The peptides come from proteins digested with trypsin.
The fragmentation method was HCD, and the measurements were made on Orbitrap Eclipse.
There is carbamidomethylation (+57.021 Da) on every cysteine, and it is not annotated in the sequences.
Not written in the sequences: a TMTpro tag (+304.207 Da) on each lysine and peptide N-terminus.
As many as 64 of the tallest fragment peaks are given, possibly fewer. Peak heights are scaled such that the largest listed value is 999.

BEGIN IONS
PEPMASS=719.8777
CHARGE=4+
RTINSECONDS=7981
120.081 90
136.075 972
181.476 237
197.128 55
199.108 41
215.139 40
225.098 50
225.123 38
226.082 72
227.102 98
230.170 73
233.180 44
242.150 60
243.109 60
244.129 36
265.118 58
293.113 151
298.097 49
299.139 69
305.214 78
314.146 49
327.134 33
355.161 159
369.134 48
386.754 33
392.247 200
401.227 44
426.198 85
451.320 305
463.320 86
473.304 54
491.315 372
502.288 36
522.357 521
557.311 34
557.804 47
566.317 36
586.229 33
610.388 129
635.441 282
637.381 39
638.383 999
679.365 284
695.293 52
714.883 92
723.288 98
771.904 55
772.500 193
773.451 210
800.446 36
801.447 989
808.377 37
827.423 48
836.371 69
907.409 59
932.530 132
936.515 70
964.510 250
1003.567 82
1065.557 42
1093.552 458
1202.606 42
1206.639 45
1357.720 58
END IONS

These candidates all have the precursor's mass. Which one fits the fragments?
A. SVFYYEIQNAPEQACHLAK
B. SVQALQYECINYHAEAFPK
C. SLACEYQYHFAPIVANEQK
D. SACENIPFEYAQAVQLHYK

Final answer: A, SVFYYEIQNAPEQACHLAK.

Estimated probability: 0.99
Explained peaks: 451.320 is y1+, 522.357 is y2+, 635.441 is y3+, 772.500 is y4+, 386.754 is y4++, 932.530 is y5+, 1003.567 is y6+, 502.288 is y6++, 566.317 is y7++, 1357.720 is y9+, 679.365 is y9++, 714.883 is y10++, 771.904 is y11++, 392.247 is b1+, 491.315 is b2+, 638.383 is b3+, 801.447 is b4+, 964.510 is b5+, 1093.552 is b6+, 1206.639 is b7+, 557.804 is y7-NH3++, 827.423 is y12-NH3++, 473.304 is b2-H2O+, 463.320 is a2+, 610.388 is a3+, 773.451 is a4+, 936.515 is a5+, 1065.557 is a6+, 199.108 is int. PE-CO, 227.102 is int. PE, 242.150 is int. IQ, 243.109 is int. QN, 265.118 is int. YE-CO, 293.113 is int. YE, 298.097 is int. CH, 299.139 is int. YY-CO, 314.146 is int. QNA, 327.134 is int. YY, 355.161 is int. PEQ, 369.134 is int. ACH, 426.198 is int. APEQ, 586.229 is int. PEQAC, 723.288 is int. PEQACH, 120.081 is Imm-F, 136.075 is Imm-Y, 305.214 is whole tag